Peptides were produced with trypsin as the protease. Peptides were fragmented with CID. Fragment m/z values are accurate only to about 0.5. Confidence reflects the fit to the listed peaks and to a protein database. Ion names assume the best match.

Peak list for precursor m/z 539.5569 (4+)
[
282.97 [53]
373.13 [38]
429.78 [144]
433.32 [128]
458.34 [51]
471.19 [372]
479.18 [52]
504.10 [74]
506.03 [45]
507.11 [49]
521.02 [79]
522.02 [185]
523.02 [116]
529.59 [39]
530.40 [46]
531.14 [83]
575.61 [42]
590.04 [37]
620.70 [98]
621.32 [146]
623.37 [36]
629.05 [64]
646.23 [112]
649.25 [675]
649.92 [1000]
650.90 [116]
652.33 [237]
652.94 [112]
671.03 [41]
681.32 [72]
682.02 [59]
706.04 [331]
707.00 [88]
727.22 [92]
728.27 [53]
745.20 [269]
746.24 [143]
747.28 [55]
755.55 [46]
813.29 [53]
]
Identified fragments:
479.18	y_9++
621.32	y_12++ +GLI
649.25	y_13++ +G
433.32	y_13+++
706.04	y_14++ +L
471.19	y_14+++
755.55	y_15++ +V
652.33	y_19+++
531.14	b_5
646.23	b_6 +D
745.20	b_7 +V
429.78	b_8++ +L
727.22	b_7-H2O
728.27	b_7-H2O 13C
746.24	b_7 13C
Candidate peptides:
1) LSAC[Carbamidomethyl]VDVLGGLIHGVIGHPLK [firm, 99%]
Modifications: carbamidomethylation on C4
Mass error: +0.1 ppm
Residues whose order the peaks leave open: L1-S2, A3-V5, G10-I12, H13-K21